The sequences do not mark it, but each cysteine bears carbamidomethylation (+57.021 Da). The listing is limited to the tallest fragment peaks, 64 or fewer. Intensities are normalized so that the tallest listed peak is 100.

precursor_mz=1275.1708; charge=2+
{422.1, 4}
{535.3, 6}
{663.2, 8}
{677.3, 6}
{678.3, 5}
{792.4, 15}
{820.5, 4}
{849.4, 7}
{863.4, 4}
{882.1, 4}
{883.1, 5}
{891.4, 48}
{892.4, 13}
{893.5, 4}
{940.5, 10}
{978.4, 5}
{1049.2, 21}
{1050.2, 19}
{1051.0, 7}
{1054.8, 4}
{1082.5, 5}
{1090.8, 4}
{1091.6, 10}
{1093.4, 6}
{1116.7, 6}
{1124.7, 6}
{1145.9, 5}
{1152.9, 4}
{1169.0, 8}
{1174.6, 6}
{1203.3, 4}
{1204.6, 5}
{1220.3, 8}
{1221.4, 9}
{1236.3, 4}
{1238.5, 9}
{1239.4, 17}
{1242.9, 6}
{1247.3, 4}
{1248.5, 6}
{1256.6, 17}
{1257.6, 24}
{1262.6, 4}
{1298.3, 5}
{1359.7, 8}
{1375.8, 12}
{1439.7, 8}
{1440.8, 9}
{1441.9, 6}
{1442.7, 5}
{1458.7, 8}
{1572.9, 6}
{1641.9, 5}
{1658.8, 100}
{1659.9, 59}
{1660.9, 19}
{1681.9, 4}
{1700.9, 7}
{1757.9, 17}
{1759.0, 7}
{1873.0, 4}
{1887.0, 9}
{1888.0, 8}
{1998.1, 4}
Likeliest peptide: AAAHALQEVPSVNAVIEGDEIIFR, probability 0.99
PTMs: none | Molecular formula: C113H181N31O36 | Calculated mass: 2548.3286 Da | Cleavages seen: 10 of 23 | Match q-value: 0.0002 | Residues whose order the peaks leave open: A1-A5, E8-V9, P10-V12, N13-A14, G18-D19, E20-R24
Matched peaks: 677.3 (y5) | 849.4 (y7) | 978.4 (y8) | 1091.6 (y9) | 1375.8 (y12) | 1658.8 (y15) | 1887.0 (y17) | 422.1 (b5) | 535.3 (b6) | 663.2 (b7) | 891.4 (b9) | 1174.6 (b12) | 1359.7 (b14) | 1458.7 (b15) | 1700.9 (b17) | 1873.0 (b19) | 1641.9 (y15-NH3) | 1998.1 (y18-NH3) | 1440.8 (b15-H2O) | 1049.2 (b21-H2O²⁺) | 863.4 (a9) | 792.4 (y6 or b8) | 1757.9 (y16 or b18) | 892.4 (b9 M+1) | 1659.9 (y15 M+1) | 1888.0 (y17 M+1)

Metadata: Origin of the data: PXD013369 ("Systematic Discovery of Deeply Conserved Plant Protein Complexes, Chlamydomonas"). The sample was taken from Chlamydomonas reinhardtii. Recorded for this sample: run type: fraction series; strain: UTEX 2337 (cell wall-less); material: whole cells; extract: nuclear extract (CelLytic PN kit); method: size exclusion fractionation (BioSep-SEC-s4000), Orbitrap Fusion; fraction: 14. Digestion enzyme: trypsin. Low-resolution MS/MS; allow 0.5 m/z on fragment masses.